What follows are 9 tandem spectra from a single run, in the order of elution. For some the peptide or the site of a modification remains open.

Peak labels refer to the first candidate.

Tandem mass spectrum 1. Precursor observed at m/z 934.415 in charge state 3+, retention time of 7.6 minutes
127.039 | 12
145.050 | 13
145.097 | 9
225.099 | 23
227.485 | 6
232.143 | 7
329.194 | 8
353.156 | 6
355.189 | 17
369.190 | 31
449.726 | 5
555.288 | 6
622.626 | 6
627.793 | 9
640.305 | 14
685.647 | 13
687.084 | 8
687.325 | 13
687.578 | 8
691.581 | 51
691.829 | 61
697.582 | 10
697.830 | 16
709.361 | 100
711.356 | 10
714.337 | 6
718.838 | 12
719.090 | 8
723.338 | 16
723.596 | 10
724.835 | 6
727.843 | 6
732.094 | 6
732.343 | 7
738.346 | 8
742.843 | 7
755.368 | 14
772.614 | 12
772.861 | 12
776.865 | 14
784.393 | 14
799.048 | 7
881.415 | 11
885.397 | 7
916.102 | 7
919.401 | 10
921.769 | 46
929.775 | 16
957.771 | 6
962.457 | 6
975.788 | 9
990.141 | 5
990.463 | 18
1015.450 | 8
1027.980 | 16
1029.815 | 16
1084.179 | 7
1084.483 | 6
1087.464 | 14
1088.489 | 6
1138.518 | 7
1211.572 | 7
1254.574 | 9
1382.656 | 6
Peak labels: 232.143 -> y2; 1087.464 -> y10; 225.099 -> b2; 353.156 -> b3; 1015.450 -> b10; 885.397 -> y16-NH3²⁺
ID: SHQTGSTSTQPQ(+0.98)ESTRGTETHSQDGR
Confidence: 30%
Next best: SHQTGSTSTQPQESTRGTETHSQDGR isolated at M+1 (20%); SHQTGSTSTQPQESTRGTETHSQ(+0.98)DGR (5%)
The extra dalton could be deamidation or an isotope peak.

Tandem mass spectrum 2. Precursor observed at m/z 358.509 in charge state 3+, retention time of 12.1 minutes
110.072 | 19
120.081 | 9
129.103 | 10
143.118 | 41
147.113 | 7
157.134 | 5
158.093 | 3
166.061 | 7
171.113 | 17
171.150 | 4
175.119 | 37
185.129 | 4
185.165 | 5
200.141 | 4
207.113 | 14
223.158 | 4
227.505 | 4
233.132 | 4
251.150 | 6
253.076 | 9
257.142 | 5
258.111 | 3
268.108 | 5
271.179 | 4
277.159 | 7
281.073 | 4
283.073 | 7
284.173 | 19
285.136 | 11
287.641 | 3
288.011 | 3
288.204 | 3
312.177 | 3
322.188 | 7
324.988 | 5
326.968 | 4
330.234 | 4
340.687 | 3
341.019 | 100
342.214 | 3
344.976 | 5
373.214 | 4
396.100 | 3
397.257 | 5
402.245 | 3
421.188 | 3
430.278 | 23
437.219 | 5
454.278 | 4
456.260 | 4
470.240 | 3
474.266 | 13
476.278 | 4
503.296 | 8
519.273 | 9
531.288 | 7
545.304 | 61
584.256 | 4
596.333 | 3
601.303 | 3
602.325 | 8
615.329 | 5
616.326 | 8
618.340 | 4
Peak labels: -
ID: no reliable match

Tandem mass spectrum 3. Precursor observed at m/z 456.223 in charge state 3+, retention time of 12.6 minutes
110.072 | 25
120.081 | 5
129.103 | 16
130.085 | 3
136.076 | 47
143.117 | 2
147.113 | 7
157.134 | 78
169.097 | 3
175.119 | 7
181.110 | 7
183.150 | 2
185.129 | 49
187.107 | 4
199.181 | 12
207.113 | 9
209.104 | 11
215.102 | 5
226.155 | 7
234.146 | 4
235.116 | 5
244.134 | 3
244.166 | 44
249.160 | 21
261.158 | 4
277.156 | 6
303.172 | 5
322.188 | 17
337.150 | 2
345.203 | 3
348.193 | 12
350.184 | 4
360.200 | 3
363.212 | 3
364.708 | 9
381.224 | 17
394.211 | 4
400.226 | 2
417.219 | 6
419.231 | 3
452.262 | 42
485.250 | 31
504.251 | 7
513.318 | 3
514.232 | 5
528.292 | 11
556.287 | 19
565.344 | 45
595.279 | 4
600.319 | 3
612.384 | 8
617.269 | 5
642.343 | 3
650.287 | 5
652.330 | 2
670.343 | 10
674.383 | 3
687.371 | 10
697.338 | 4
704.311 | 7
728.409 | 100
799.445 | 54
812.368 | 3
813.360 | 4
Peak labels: 175.119 -> y1; 303.172 -> y3; 360.200 -> y4; 417.219 -> y5; 504.251 -> y6; 244.134 -> b5²⁺; 704.311 -> y8-H2O; 556.287 -> b6-H2O; 120.081 -> immonium F
ID: KAAFS(-18.01)SASMSGGAGR
Confidence: 15%
Next best: KAAFSS(-18.01)ASMSGGAGR (10%); KAAFSSAS(-18.01)MSGGAGR (5%)
Localization is not certain.

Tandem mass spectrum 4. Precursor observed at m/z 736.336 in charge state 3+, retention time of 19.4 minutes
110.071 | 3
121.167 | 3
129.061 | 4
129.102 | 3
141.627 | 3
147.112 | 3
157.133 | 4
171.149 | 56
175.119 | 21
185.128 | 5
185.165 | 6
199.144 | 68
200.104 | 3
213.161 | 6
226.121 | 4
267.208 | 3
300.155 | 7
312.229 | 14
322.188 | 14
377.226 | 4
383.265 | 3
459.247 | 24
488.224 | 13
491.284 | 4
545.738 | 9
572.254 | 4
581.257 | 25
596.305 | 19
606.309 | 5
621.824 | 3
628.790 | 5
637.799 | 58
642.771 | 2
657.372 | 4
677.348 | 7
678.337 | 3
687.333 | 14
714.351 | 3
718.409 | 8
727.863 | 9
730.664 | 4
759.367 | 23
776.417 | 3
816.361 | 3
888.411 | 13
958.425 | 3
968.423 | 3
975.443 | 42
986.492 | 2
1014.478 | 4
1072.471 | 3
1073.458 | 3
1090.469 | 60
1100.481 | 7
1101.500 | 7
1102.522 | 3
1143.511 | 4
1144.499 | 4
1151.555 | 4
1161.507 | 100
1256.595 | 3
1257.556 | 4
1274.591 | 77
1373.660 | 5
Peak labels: 147.112 -> y1; 491.284 -> y5; 606.309 -> y6; 677.348 -> y7; 776.417 -> y8; 200.104 -> b2; 129.102 -> y1-H2O; 642.771 -> b11-H2O²⁺; 730.664 -> p-NH3³⁺
ID: QAQQERDEMADEVAN(+0.98)GSLSK
Confidence: 85%

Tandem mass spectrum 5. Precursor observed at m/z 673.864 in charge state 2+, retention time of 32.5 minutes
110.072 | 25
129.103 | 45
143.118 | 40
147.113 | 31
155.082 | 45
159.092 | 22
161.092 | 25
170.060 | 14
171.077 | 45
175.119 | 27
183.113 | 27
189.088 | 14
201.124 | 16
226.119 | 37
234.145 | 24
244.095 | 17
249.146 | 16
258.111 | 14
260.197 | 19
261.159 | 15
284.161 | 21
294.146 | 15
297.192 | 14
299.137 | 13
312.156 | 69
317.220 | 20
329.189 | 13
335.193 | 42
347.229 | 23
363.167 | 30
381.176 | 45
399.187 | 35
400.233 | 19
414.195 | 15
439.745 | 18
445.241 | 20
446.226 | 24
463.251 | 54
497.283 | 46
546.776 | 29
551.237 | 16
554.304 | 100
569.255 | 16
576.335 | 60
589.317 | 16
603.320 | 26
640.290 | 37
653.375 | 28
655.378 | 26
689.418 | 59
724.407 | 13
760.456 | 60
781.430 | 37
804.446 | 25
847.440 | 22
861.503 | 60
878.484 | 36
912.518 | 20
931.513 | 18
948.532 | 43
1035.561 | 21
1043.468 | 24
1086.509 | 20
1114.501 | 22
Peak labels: 147.113 -> y1; 234.145 -> y2; 335.193 -> y3; 463.251 -> y4; 576.335 -> y5; 689.418 -> y6; 760.456 -> y7; 861.503 -> y8; 948.532 -> y9; 1035.561 -> y10; 312.156 -> b3; 399.187 -> b4; 129.103 -> y1-H2O; 445.241 -> y4-H2O; 446.226 -> y4-NH3; 931.513 -> y9-NH3; 294.146 -> b3-H2O; 381.176 -> b4-H2O; 569.255 -> b6-H2O; 640.290 -> b7-H2O; 201.124 -> a2; 284.161 -> a3; 161.092 -> int ST-CO; 171.077 -> int T(-18.01)S; 183.113 -> int VT(-18.01); 189.088 -> int ST; 258.111 -> int T(-18.01)SS
ID: EVT(-18.01)SSTALIQTSK
Confidence: 50%
Next best: E(-18.01)VTSSTALIQTSK (35%)
Localization is not certain.

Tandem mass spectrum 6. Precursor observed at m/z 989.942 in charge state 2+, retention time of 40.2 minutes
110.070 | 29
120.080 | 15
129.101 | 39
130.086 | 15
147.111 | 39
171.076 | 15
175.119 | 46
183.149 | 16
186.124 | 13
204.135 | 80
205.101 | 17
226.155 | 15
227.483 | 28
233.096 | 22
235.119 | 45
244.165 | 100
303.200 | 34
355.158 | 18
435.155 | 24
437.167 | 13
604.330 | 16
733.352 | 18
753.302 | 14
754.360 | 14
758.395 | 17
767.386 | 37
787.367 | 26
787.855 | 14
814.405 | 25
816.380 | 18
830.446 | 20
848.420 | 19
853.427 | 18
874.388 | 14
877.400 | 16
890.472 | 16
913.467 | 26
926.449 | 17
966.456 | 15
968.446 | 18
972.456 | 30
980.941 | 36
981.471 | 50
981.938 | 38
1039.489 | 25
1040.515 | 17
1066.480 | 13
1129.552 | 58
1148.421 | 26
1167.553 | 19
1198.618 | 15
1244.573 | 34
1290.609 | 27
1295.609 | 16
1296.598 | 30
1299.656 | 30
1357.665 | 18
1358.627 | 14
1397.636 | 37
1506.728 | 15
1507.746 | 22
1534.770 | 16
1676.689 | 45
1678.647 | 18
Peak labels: 147.111 -> y1; 204.135 -> y2; 303.200 -> y3; 604.330 -> y6; 1039.489 -> y10; 1167.553 -> y11; 1296.598 -> y12; 1397.636 -> y13; 816.380 -> y15²⁺; 233.096 -> b2; 435.155 -> b4; 1148.421 -> b10; 1676.689 -> b15; 129.101 -> y1-H2O; 130.086 -> y1-NH3; 186.124 -> y2-H2O; 205.101 -> a2; 980.941 -> p-H2O²⁺; 120.080 -> immonium F
ID: MTDSFTEQADQVTAEVGK plus a sodium ion in place of a proton (+21.982 Da), site not determined
Confidence: 90%

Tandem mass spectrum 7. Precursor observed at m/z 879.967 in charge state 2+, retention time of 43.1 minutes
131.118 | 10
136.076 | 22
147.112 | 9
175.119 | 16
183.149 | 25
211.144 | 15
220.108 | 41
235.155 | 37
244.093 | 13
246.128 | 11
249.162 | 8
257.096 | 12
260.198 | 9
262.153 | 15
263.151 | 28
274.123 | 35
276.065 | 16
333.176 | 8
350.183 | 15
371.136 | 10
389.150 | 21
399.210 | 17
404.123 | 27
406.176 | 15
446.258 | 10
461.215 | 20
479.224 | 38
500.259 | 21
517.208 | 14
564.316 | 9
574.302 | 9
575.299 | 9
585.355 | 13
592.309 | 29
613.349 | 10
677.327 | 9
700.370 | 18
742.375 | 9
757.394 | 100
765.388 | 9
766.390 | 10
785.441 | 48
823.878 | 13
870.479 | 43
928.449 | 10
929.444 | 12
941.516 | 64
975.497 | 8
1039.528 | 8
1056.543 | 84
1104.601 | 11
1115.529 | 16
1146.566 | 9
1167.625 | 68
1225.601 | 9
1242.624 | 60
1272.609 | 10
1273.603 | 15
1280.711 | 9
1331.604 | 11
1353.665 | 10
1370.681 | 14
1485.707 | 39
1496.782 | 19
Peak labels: 147.112 -> y1; 333.176 -> y3; 446.258 -> y4; 575.299 -> y5; 785.441 -> y7; 1167.625 -> y11; 1280.711 -> y12; 1496.782 -> y14; 263.151 -> b2; 350.183 -> b3; 479.224 -> b4; 592.309 -> b5; 461.215 -> b4-H2O; 574.302 -> b5-H2O; 235.155 -> a2; 564.316 -> a5
ID: (+26.02)-VHSELPGEVPLELGEK
Confidence: 85%

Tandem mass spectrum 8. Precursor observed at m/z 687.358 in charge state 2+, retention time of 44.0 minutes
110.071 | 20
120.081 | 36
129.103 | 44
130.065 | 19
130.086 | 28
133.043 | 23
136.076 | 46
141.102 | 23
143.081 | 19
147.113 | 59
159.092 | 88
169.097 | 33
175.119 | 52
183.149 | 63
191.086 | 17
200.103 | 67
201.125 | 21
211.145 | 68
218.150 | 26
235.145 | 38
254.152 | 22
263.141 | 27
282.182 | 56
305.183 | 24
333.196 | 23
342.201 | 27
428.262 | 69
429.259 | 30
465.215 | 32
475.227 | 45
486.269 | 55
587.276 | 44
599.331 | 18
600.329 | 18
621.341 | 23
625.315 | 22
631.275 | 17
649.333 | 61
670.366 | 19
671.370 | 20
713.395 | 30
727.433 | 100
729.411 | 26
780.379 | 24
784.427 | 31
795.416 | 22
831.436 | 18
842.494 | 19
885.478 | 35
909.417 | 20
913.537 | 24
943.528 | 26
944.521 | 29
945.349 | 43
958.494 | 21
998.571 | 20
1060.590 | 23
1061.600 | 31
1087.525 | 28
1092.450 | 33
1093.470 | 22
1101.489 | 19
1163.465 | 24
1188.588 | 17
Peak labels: 147.113 -> y1; 333.196 -> y2; 587.276 -> b5; 129.103 -> y1-H2O; 130.086 -> y1-NH3; 159.092 -> immonium W
ID: KN(+0.98)DVENILNWK
Confidence: 25%
Next best: KNDVEN(+0.98)ILNWK (5%)
Localization is not certain.

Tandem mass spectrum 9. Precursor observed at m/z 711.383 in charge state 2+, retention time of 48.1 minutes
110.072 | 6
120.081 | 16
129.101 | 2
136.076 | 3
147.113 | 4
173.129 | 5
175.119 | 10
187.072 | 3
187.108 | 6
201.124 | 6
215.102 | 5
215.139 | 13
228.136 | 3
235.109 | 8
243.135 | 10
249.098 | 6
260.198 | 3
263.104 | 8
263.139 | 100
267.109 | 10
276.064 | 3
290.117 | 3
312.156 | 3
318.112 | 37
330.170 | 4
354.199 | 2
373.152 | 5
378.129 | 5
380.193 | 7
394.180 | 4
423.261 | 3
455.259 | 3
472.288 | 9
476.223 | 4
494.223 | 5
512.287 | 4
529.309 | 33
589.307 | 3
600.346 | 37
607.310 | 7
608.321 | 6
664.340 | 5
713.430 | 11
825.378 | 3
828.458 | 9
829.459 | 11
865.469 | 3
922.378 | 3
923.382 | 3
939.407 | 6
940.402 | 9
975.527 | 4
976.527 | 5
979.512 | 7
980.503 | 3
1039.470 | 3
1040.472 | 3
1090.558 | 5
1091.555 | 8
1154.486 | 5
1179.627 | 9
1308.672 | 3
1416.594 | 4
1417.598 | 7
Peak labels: 147.113 -> y1; 260.198 -> y2; 423.261 -> y3; 865.469 -> y7; 979.512 -> y8; 1179.627 -> y10; 1308.672 -> y11; 243.135 -> b2; 330.170 -> b3; 129.101 -> y1-H2O; 312.156 -> b3-H2O; 215.139 -> a2; 136.076 -> immonium Y
ID: IESLNEELAYLK
Confidence: 90%

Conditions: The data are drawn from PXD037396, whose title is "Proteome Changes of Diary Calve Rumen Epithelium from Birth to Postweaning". The sample was taken from Bos taurus. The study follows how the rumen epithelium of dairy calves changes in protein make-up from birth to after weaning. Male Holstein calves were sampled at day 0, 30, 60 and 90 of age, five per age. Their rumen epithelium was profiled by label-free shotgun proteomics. Recorded for this sample: strain: Holstein; material: rumen epithelium. Digest: trypsin. MS/MS on Q Exactive HF, fragmentation by HCD.